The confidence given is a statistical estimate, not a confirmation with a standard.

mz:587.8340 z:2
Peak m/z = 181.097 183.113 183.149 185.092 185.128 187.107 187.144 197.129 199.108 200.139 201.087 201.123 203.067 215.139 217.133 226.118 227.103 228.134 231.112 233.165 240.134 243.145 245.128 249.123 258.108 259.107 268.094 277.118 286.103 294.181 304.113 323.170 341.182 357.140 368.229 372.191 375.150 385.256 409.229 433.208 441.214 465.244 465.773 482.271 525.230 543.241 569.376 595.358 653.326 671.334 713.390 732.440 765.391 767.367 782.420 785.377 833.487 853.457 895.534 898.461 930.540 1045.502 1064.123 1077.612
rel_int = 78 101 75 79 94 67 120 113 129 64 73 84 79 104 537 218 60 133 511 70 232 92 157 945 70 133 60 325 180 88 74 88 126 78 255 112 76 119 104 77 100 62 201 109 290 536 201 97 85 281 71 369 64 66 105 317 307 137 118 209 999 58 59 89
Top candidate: PFPTYAIPLR
P(correct): 0.99
Mods: none; Theoretical neutral mass: 1173.6546 Da; Mass error: -1.0 ppm; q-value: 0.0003; From protein: K(+)-insensitive pyrophosphate-energized proton pump (hppA, Q8KDT8); Position in protein: 119-128; Organism: Chlorobaculum tepidum; Neutral mass: 1173.653 Da; Residues whose order the peaks leave open: A6-I7, P8-R10
Annotation: a2 (217.133), b2 (245.128), y3-NH3 (368.229), y3 (385.256), PTYA internal (433.208), y8 2+ (465.773), y5 (569.376), y6 (732.440), y7 (833.487), y8 (930.540), y9 (1077.612)

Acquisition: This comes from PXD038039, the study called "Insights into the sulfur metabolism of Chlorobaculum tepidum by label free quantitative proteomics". The sample derives from Chlorobaculum tepidum TLS. The sample: material: whole cell lysate; time: 20 hours post incubation. Digestion enzyme: trypsin. The data were collected using HCD fragmentation.